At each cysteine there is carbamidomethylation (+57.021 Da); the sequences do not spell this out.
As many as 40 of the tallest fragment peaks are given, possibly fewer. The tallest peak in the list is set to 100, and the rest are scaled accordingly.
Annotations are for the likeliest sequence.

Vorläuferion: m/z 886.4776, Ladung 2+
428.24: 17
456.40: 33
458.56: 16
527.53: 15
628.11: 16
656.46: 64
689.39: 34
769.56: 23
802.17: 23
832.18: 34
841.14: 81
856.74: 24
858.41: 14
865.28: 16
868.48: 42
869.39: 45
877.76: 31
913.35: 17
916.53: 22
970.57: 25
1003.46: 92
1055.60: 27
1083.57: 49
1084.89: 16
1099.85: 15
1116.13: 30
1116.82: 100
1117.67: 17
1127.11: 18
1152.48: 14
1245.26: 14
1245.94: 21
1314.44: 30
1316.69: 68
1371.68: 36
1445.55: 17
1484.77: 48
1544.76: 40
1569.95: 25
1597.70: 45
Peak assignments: 689.39 y6 | 916.53 y8 +NI | 1003.46 y9 +S | 1116.82 y10 +L | 1245.94 y11 +E | 1316.69 y12 +A | 1445.55 y13 +E | 1544.76 y14 +V | 456.40 b4 | 527.53 b5 +A | 656.46 b6 +E | 769.56 b7 +L | 970.57 b9 +SN | 1083.57 b10 +I | 1314.44 b12 +CA | 1371.68 b13 +G | 1484.77 b14 +I | 1597.70 b15 +L | 428.24 a4 | 1055.60 a10 | 1569.95 a15 | 458.56 y4 or y8++ | 877.76 precursor-H2O++ | 1117.67 y10 isotope
Ranking:
#1 ARVEAELSNICAGILR (confidence 99%)
Mods: only the fixed ones
Calculated mass: 1770.9411 Da
Matched intensity: 68%
Organism: Oryza sativa
Measured neutral mass: 1770.941 Da
Residues the ladder does not order: A1-R2, C11-A12

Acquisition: Source species: Oryza sativa. Sample details: material: undifferentiated cultured cells; extract: tryptic digest. Enzyme: trypsin. The instrument was LTQ Orbitrap. Fragment masses are of low resolution, good to about 0.5 m/z.